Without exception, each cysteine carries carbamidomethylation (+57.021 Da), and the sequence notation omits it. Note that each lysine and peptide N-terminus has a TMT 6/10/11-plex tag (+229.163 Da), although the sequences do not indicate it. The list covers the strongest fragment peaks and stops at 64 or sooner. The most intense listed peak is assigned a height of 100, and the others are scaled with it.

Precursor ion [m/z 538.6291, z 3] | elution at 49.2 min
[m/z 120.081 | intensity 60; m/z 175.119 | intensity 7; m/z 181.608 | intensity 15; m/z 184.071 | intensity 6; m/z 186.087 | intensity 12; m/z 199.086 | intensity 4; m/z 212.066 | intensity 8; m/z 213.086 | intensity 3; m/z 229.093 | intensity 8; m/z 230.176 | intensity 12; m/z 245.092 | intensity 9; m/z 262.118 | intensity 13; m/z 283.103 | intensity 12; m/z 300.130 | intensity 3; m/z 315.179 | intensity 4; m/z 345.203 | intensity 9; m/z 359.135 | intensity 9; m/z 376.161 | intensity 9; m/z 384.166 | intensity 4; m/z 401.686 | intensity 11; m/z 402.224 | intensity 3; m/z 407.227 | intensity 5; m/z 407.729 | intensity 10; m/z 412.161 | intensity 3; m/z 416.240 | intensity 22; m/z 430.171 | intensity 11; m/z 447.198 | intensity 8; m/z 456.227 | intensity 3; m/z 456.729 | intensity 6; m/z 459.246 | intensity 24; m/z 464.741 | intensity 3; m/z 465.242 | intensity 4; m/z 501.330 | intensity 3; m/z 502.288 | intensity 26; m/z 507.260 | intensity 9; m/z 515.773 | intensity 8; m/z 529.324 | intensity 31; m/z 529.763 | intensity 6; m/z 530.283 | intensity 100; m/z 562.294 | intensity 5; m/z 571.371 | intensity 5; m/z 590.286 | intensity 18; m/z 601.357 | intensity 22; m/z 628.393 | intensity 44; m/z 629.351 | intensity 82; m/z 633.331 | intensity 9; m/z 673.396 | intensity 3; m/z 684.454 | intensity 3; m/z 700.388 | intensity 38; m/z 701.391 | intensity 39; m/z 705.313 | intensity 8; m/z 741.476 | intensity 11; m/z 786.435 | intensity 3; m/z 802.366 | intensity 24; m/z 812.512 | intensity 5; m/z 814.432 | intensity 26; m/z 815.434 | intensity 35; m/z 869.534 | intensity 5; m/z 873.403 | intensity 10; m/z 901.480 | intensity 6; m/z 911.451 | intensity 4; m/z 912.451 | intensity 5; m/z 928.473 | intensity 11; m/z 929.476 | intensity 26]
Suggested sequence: ADIVIAPDMHFR
Match confidence: 0.99
Elemental formula: C70[13C]4H117N18[15N]O19S
Bond coverage: 7 of 11
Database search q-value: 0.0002
Protein: HTH-type transcriptional regulator YhaJ (yhaJ, P67661)
Protein positions: 146-157
Observed mass: 1612.865 Da
Residues the ladder does not order: A1-V4, H10-F11
Annotated peaks:
* 120.081 = imm(F)
* 175.119 = y1
* 401.686 = y6++
* 459.246 = y3
* 590.286 = y4
* 628.393 = b4
* 705.313 = y5
* 741.476 = b5
* 802.366 = y6
* 812.512 = b6
* 873.403 = y7

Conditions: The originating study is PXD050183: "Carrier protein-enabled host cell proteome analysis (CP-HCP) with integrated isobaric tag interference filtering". The biological material was derived from Escherichia coli. Sample conditions: strain: DH5-alpha; material: cell lysate digest; medium: LB broth. Protein digestion was performed with trypsin. Fragment spectra were generated by HCD and measured on Orbitrap Fusion.